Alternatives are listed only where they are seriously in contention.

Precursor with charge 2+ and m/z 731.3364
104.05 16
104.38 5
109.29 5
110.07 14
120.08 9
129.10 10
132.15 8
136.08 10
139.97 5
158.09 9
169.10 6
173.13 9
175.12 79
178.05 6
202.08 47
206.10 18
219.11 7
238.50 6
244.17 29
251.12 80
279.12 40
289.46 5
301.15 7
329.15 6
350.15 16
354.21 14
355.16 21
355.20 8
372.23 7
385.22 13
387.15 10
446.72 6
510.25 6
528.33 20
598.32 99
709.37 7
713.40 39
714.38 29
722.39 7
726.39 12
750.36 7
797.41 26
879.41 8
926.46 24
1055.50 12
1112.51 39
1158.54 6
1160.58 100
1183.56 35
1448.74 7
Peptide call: MFAGEEAQPEQPK [99%]
Precursor error: -1.6 ppm
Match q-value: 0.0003
Protein: Ribonuclease E (rne, A0A7H8UIZ4)
Position in protein: 580-592
Measured neutral mass: 1460.658 Da
Order not shown by the fragments: M1-F2, P9-E10, P12-K13
Labelled peaks: 244.17 y2; 372.23 y3; 598.32 y5; 726.39 y6; 797.41 y7; 926.46 y8; 1055.50 y9; 1112.51 y10; 1183.56 y11; 279.12 b2; 350.15 b3; 129.10 y1-H2O; 354.21 y3-H2O; 355.20 y3-NH3; 251.12 a2; 219.11 internal-FA; 329.15 internal-EAQ; 355.16 internal-QPE; 387.15 internal-AGEE; 104.05 imm M; 120.08 imm F

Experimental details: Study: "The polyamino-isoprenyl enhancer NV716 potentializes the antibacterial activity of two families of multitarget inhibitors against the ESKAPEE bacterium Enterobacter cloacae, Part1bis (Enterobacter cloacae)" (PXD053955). The sample originates from Enterobacter cloacae. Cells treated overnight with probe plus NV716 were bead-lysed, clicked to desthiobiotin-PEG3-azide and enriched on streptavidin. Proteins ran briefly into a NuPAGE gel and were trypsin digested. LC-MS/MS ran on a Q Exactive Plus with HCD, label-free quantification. Recorded for this sample: strain: ATCC 23355; material: cell lysate; extract: streptavidin enrichment of click-labelled proteins. Protease: trypsin. The peptides were measured on Q Exactive Plus. Peaks come from MaxQuant's processed lists, in which most multiply charged fragments are given as 1+.